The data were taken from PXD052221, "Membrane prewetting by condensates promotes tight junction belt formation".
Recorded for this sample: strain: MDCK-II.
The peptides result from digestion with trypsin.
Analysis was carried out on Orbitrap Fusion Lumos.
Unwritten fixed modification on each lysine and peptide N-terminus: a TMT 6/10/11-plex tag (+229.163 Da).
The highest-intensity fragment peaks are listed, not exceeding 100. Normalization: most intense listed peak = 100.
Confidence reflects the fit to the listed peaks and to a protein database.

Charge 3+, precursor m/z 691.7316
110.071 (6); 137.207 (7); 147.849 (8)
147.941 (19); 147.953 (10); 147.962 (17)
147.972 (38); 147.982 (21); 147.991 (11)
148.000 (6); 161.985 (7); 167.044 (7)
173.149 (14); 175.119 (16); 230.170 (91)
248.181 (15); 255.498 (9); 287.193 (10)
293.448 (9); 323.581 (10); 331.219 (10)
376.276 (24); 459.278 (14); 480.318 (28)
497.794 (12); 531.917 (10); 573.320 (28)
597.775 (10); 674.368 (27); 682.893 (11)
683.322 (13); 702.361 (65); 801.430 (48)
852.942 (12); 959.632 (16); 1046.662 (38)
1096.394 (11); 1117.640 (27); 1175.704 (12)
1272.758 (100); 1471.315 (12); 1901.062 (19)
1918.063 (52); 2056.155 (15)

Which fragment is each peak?
376.276 (y1+ +K) | 959.632 (y4+ +PKE) | 480.318 (y4++) | 1046.662 (y5+ +S) | 1175.704 (y6+ +E) | 1272.758 (y7+ +P) | 331.219 (b1+ +T) | 459.278 (b2+ +Q) | 573.320 (b3+ +N) | 702.361 (b4+ +E) | 801.430 (b5+ +V) | 674.368 (a4+) | 230.170 (tag ion)

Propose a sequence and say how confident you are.
TQNEVPESPKEK (very high, 99%)

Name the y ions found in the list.
y1, y4, y5, y6 and y7.

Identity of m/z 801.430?
The identity of the m/z 801.430 peak is b5+: the first 5 residues (TQNEV), charge 1+.

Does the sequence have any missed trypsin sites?
It contains 1, located after K10.

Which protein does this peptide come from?
LRR binding FLII interacting protein 1 (A0A8C0T4W0), residues 987 to 998; number of other genes with the same peptide: 17.